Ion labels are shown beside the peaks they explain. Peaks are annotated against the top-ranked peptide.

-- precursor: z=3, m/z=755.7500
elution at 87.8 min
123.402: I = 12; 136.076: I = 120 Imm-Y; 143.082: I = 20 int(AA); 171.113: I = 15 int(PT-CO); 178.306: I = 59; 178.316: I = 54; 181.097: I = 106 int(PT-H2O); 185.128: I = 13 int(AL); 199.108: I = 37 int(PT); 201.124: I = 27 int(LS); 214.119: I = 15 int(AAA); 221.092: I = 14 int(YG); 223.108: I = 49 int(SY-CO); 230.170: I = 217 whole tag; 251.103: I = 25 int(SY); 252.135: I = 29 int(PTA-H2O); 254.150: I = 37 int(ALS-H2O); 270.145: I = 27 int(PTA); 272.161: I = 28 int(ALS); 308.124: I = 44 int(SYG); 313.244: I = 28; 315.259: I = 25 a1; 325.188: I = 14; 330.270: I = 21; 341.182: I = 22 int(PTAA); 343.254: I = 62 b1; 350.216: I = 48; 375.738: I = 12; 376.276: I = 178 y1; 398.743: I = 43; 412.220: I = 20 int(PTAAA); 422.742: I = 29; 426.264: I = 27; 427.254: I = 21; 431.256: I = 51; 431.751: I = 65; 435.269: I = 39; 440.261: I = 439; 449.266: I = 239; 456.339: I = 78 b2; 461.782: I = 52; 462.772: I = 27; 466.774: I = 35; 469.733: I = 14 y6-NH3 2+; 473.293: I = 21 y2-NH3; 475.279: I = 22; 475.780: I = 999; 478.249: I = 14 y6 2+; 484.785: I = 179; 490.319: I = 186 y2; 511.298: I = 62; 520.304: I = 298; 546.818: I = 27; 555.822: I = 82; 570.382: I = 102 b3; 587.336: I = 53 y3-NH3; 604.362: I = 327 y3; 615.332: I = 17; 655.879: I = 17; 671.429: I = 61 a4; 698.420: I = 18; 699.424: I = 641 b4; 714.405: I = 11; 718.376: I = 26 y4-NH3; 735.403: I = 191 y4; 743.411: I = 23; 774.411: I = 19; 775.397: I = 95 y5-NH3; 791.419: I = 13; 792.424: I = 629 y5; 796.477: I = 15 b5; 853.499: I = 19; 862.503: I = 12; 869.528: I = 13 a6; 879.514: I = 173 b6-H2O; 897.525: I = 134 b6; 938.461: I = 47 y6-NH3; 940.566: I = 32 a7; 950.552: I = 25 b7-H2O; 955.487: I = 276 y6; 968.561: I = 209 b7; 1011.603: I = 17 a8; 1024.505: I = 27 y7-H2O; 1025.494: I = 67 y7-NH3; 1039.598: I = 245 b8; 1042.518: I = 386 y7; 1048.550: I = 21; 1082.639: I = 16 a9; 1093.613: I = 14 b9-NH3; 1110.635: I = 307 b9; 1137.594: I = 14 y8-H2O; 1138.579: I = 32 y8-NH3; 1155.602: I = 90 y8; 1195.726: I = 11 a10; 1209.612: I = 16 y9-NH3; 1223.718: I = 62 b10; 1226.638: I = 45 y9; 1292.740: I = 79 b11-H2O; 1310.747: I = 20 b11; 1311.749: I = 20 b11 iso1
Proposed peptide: (+229.16)-IINEPTAAALSYGMNNK(+229.16) (confident, 99%)
Mods: a TMT 6/10/11-plex tag on the N-terminus and a TMT 6/10/11-plex tag on K17; Calculated monoisotopic mass: 2264.2240 Da; Explained intensity: 65%; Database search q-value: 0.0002; Residues whose order the peaks leave open: none

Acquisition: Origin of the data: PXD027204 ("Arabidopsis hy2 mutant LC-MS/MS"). Source organism: Arabidopsis thaliana. The study asks how the phytochromobilin synthase gene HY2 takes part in the salt stress response of Arabidopsis. Seedlings of wild type (Col-4) and the hy2 mutant were treated with 200 mM NaCl or water (mock) for 5 h. Proteins were compared by TMT6-labelled quantitative proteomics with peptide pre-fractionation. Conditions of this sample: strain: Col-4; material: seedlings; genotype: wild type; medium: half-strength Murashige and Skoog, 1% sucrose, agar; fraction: 5. Digested with trypsin. Acquired on Orbitrap Fusion Lumos with HCD.